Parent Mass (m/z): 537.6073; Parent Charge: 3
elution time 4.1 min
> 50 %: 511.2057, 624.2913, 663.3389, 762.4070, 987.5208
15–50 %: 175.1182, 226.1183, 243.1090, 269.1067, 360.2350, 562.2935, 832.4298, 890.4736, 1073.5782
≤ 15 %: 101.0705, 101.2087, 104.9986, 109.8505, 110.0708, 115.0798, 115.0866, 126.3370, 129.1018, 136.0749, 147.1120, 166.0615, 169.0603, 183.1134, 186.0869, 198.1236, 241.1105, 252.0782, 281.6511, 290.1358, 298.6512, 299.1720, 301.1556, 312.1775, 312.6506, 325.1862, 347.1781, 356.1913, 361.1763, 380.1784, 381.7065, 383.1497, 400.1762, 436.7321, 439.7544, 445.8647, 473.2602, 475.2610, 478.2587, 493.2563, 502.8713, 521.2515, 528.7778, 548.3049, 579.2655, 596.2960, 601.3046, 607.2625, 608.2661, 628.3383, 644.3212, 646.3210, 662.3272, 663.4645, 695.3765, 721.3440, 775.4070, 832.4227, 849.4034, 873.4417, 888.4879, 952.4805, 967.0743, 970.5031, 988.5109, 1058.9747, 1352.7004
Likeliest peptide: MHNQIPQVTSDGKR
Certainty: very high, 99%
Modifications: none; Formula: C66H111N23O22S; Precursor mass error: +0.4 ppm; Cleavages seen: 11 of 13; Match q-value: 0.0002; Precursor neutral mass: 1609.800 Da; Stretches of unproven order: M1-H2, G12-K13
Fragment matches: 175.1182 -> y1 | 360.2350 -> y3 | 475.2610 -> y4 | 562.2935 -> y5 | 281.6511 -> y5(2+) | 663.3389 -> y6 | 762.4070 -> y7 | 381.7065 -> y7(2+) | 890.4736 -> y8 | 987.5208 -> y9 | 269.1067 -> b2 | 383.1497 -> b3 | 511.2057 -> b4 | 624.2913 -> b5 | 312.6506 -> b5(2+) | 721.3440 -> b6 | 361.1763 -> b6(2+) | 849.4034 -> b7 | 646.3210 -> y6-17 | 873.4417 -> y8-17 | 436.7321 -> y8-18(2+) | 970.5031 -> y9-17 | 607.2625 -> b5-17 | 241.1105 -> a2 | 596.2960 -> a5 | 198.1236 -> PQ-28 internal | 226.1183 -> PQ internal | 243.1090 -> NQ internal | 325.1862 -> PQV internal | 356.1913 -> NQI internal | 101.0705 -> immonium Q | 110.0708 -> immonium H

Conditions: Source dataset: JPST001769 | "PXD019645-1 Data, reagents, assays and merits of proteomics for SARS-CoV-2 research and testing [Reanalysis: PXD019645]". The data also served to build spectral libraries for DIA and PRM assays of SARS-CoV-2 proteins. Peptides were produced with trypsin as the protease. Note that the instrument was Orbitrap Fusion Lumos.